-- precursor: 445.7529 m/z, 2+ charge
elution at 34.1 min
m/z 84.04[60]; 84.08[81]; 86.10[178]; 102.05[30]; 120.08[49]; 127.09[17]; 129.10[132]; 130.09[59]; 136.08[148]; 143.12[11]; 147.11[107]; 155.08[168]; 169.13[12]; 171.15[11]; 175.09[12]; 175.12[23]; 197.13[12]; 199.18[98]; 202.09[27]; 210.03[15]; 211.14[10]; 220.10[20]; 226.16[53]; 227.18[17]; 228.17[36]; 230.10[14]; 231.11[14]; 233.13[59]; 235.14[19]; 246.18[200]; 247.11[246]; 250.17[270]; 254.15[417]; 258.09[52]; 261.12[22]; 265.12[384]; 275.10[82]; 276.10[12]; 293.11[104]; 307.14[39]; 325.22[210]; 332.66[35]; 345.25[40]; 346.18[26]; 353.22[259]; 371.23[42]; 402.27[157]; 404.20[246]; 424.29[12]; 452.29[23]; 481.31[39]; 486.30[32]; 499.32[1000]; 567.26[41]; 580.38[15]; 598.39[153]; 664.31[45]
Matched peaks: 84.04 [immonium E-H2O], 84.08 [immonium K-NH3], 102.05 [a1], 127.09 [int(PG-CO)], 129.10 [y1-H2O], 130.09 [y1-NH3], 136.08 [immonium Y], 147.11 [y1], 155.08 [int(PG)], 169.13 [int(VP-CO)], 197.13 [int(VP)], 228.17 [y2-H2O], 246.18 [y2], 250.17 [y5(2+)], 254.15 [int(VPG)], 265.12 [a2], 275.10 [b2-H2O], 293.11 [b2], 345.25 [y3], 353.22 [int(VPGV)], 402.27 [y4], 499.32 [y5], 598.39 [y6]
Leading candidate: EYVPGVVK - high
Modifications: none | Elemental formula: C42H67N9O12 | Backbone bonds with an ion: 6 of 7 | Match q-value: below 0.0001 | Precursor neutral mass: 889.491 Da

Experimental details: The sample is from Lathyrus oleraceus. Proteins were subjected to digestion with trypsin. MS used: Orbitrap Eclipse.